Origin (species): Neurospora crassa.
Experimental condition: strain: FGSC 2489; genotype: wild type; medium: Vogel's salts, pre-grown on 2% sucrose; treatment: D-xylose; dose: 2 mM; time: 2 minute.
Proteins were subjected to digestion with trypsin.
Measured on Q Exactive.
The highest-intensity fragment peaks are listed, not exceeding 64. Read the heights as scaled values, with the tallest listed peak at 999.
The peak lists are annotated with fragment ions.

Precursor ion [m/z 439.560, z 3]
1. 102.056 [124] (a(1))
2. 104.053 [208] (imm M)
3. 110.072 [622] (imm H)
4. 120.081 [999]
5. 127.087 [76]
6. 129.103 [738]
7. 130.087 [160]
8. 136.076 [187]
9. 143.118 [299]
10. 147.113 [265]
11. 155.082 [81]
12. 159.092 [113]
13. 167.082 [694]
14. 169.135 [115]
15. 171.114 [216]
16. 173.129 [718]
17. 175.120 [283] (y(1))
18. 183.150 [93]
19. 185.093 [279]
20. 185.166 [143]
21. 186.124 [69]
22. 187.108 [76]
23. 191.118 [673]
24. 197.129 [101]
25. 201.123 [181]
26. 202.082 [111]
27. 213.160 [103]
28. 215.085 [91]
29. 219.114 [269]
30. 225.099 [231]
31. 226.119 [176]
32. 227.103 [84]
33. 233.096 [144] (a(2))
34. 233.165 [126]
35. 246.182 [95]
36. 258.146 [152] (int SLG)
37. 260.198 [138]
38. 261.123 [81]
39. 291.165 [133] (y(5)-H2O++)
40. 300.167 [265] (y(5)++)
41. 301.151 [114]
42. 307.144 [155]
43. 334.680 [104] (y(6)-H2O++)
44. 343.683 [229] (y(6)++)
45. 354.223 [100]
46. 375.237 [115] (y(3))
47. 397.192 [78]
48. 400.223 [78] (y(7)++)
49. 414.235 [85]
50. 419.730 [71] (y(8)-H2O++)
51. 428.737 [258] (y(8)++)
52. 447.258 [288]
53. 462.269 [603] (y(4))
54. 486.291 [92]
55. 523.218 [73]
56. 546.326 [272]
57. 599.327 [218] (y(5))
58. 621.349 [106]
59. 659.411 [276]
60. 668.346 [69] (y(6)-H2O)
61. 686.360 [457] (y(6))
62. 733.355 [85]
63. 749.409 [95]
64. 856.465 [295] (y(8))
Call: EMSLGLSHSLSR (99%)
Mods: none | Matched intensity: 32% | Cleavages seen: 7 of 11 | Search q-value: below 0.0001 | From protein: Nucleolar protein 58 (nop-58, Q8X066) | Organism: Neurospora crassa | Measured neutral mass: 1315.658 Da